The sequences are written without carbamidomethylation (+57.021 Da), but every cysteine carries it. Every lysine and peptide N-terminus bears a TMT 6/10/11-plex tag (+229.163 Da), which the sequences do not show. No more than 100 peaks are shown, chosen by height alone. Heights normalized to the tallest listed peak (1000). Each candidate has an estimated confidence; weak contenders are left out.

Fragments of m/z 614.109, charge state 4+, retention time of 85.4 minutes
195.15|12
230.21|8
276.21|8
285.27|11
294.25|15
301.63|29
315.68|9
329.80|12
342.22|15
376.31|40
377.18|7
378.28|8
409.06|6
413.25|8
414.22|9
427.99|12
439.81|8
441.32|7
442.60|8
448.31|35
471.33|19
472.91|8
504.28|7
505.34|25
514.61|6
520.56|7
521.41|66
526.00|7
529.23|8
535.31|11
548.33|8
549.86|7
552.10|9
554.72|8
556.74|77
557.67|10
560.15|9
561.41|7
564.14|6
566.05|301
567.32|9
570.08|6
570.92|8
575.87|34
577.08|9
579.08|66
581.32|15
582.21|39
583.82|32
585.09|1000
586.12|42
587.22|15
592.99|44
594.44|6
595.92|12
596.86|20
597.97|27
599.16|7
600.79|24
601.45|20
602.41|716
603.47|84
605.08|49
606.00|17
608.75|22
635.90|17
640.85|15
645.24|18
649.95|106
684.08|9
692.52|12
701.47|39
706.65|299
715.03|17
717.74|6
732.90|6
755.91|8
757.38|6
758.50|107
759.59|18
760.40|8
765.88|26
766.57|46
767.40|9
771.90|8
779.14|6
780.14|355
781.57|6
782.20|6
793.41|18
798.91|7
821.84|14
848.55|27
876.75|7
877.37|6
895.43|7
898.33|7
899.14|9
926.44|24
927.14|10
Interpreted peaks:
y1 +K: 376.31
y2 +E: 505.34
y3 +P: 602.41
y3^2+: 301.63
y4 +V: 701.47
y5 +G: 758.50
y6^2+ +H: 448.31
b6^2+: 521.41
b9^2+ +GSI: 649.95
b10^2+ +L: 706.65
b11^2+ +F: 780.14
b12^2+ +H: 848.55
b12^3+: 566.05
b13^3+ or b8-17^2+: 585.09
y1 iso1: 377.18
y3 iso1: 603.47
y5 iso1: 759.59
Best match: AKPNGDGSILFHGVPEK
Probability: 99%
Formula: C103[13C]12H184N25[15N]3O30 | Theoretical neutral mass: 2452.4047 Da | Matched intensity: 73% | Backbone bonds with an ion: 9 of 16 | Source protein: Uncharacterized protein (PAPYR_6440, A0ABQ8UF94) | Species: Paratrimastix pyriformis | Measured neutral mass: 2452.407 Da | Order not fixed by the main ion series: A1-D6, G7-I9

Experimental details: The biological source of the sample is Paratrimastix pyriformis. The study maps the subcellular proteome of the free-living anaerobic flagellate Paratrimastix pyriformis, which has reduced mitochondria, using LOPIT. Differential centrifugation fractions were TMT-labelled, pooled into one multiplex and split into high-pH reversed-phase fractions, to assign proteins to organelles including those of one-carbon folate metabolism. The protease used was trypsin. Tandem mass spectra were obtained on Orbitrap Fusion by means of CID fragmentation. The fragment scans are low resolution (about ±0.5 m/z).